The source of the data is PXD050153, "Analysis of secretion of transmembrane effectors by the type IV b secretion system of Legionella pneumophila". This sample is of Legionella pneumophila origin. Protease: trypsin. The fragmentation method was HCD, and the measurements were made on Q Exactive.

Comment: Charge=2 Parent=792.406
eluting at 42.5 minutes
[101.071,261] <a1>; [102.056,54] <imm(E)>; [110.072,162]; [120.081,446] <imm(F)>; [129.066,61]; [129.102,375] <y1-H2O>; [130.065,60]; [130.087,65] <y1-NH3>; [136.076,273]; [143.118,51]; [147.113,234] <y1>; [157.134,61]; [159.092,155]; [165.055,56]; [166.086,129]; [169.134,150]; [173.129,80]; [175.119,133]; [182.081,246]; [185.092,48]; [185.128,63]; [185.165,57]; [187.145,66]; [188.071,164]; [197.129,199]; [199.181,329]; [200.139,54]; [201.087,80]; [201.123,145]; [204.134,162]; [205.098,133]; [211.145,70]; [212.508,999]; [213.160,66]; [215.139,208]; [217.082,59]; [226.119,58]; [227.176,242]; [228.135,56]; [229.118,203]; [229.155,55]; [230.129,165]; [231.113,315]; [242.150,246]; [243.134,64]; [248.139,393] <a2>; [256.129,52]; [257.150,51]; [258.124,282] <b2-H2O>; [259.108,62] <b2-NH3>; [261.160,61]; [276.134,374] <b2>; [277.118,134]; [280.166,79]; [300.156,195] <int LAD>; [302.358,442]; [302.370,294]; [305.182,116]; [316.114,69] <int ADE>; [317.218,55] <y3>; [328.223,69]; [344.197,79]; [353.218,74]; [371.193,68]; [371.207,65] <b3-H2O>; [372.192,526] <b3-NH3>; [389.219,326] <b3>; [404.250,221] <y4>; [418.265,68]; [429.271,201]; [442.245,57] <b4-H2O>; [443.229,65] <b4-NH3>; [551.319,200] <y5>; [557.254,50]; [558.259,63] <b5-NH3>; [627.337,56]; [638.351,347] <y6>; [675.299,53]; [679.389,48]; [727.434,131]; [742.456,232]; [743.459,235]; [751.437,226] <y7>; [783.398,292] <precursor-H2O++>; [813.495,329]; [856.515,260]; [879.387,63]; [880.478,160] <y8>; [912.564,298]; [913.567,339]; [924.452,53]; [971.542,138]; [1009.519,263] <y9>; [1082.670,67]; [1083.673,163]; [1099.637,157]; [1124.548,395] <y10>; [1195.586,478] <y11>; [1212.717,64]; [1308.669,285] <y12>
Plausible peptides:
1) QFLADEELSFSGLK, probability 99%
Molecular formula: C72H110N16O24; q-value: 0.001; Observed mass: 1582.797 Da; Residues the ladder does not order: Q1-F2, G12-L13